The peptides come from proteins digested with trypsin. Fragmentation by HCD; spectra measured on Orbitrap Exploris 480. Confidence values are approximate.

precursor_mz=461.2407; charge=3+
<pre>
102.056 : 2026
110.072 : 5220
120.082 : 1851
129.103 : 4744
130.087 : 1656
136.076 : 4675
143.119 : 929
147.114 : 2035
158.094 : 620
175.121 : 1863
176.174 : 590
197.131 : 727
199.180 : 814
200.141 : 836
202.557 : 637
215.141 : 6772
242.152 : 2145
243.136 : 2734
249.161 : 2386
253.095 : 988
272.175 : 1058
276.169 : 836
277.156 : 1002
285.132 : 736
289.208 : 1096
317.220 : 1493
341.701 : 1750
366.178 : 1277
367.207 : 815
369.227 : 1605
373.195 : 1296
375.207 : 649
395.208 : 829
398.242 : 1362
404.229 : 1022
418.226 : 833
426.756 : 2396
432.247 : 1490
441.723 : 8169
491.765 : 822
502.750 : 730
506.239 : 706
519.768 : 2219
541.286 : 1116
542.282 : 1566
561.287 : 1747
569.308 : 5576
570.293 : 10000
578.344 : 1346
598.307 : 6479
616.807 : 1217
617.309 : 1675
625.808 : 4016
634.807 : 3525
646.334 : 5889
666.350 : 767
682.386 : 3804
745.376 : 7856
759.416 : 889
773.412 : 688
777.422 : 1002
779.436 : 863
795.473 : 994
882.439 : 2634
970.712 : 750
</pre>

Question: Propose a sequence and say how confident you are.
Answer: LETGVHFGHQTR, 99%

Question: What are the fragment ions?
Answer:
  102.056 E immonium
  110.072 H immonium
  120.082 F immonium
  158.094 y_1-17
  175.121 y_1
  215.141 a_2
  243.136 b_2
  276.169 y_2
  373.195 y_6^2
  395.208 int. TGVH
  404.229 y_3
  441.723 y_7^2
  519.768 y_9^2
  541.286 y_4
  561.287 y_10-18^2
  570.293 y_10^2
  598.307 y_5
  625.808 y_11-18^2
  634.807 y_11^2
  745.376 y_6
  882.439 y_7

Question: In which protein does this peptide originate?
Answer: Small ribosomal subunit protein uS2 (rpsB, A0A4P6HGZ6, Solidesulfovibrio carbinolicus), residues 10 to 21.

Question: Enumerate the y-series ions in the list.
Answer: y1, y2, y3, y4, y5, y6, y7, y9, y10 and y11.

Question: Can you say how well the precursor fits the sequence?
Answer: Expected m/z 461.2372; deviation +7.5 ppm.

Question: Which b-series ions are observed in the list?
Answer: b2.